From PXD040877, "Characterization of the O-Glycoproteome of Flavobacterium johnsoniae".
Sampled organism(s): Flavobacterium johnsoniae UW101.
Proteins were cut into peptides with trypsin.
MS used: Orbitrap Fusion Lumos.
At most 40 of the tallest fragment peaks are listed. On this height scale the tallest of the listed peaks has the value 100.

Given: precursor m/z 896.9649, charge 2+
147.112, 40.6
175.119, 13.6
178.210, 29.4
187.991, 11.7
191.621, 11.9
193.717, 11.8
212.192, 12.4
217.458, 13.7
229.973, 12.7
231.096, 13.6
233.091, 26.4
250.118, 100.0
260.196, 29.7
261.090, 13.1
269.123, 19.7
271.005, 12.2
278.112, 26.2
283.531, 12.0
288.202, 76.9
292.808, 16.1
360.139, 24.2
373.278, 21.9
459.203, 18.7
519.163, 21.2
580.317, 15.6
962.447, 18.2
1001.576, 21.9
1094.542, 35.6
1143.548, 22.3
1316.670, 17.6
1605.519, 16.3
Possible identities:
#1 NYKADAEGITEEVIIK, probability 0.90
Theoretical neutral mass: 1791.9254 Da; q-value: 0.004; From protein: ATPase associated with various cellular activities, AAA_3 (Fjoh_1950, A5FII6); Residues: 299-314; Observed mass: 1791.915 Da; Order not shown by the fragments: N1-Y2, K3-A4, D5-E7, G8-I9, T10-V13
Peaks accounted for: y1 = 147.112, y2 = 260.196, y3 = 373.278, y9 = 1001.576, y12 = 1316.670, b2 = 278.112, b9 = 962.447, b2-NH3 = 261.090, a2 = 250.118, internal-TEE = 360.139, internal-TEEV = 459.203